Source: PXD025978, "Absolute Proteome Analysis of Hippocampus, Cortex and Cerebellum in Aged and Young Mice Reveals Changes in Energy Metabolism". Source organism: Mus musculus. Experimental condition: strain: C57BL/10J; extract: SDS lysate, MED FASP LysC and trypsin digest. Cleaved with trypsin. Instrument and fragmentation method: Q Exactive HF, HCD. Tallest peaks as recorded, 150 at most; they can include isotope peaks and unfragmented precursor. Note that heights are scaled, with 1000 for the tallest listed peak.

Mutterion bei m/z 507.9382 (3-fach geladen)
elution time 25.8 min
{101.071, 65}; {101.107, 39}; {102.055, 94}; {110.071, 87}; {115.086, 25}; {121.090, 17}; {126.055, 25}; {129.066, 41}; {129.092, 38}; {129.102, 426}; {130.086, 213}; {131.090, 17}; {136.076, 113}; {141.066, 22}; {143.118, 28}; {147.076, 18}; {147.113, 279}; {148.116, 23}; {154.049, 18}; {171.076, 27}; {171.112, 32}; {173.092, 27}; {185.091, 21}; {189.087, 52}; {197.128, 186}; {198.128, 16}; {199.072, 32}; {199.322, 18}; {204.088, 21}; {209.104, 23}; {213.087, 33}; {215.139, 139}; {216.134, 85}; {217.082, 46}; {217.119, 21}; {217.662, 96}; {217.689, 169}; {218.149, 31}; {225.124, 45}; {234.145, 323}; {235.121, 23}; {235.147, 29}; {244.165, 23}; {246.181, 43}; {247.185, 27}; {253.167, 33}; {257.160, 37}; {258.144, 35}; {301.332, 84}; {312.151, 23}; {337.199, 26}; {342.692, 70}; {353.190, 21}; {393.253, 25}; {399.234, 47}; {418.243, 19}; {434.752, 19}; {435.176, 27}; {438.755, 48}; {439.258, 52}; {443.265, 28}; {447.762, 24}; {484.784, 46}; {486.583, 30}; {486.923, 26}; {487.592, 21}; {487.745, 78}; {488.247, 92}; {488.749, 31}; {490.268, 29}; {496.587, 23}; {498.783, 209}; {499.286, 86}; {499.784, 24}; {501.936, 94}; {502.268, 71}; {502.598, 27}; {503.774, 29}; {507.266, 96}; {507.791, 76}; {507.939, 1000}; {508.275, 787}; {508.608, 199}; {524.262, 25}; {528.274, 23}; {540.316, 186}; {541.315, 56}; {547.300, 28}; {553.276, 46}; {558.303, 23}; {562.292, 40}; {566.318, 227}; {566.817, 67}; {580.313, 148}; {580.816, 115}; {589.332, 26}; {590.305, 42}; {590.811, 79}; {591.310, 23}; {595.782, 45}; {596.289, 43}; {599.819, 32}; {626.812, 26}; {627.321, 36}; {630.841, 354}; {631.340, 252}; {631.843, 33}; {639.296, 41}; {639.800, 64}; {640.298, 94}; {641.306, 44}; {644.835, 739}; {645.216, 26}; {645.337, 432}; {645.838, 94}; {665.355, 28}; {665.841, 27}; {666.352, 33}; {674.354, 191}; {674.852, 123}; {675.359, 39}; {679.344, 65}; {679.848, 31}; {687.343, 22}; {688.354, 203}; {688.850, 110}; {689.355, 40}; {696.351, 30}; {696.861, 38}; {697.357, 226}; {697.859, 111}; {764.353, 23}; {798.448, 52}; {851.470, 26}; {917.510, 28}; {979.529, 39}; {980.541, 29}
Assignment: LREERLAQYESK
Est. probability: 99%
Modifications: none | Molecular formula: C65H108N20O22 | Bond coverage: 9 of 11 | Observed mass: 1520.793 Da | Stretches of unproven order: L1-R2, L6-A7
Labelled peaks:
147.113: y1
234.145: y2
562.292: y9^2
626.812: y10^2
399.234: b3
528.274: b4
342.692: b5^2
434.752: b7^2
498.783: b8^2
580.313: b9^2
644.835: b10^2
688.354: b11^2
129.102: y1-H2O
130.086: y1-NH3
216.134: y2-H2O
217.119: y2-NH3
173.092: y3-H2O^2
696.351: y11-NH3^2
253.167: b2-NH3
851.470: b7-NH3
979.529: b8-NH3
490.268: b8-NH3^2
679.344: b11-H2O^2
501.936: precursor-H2O^3
507.939: precursor^3
101.071: imm(Q)
101.107: imm(K)
102.055: imm(E)
136.076: imm(Y)
131.090: y1-NH3+i
148.116: y1+i
235.147: y2+i
499.286: b8^2+i
499.784: b8^2+2i
502.268: precursor-H2O^3+i
508.275: precursor^3+i
508.608: precursor^3+2i
580.816: b9^2+i
645.337: b10^2+i
645.838: b10^2+2i
679.848: b11-H2O^2+i
688.850: b11^2+i
689.355: b11^2+2i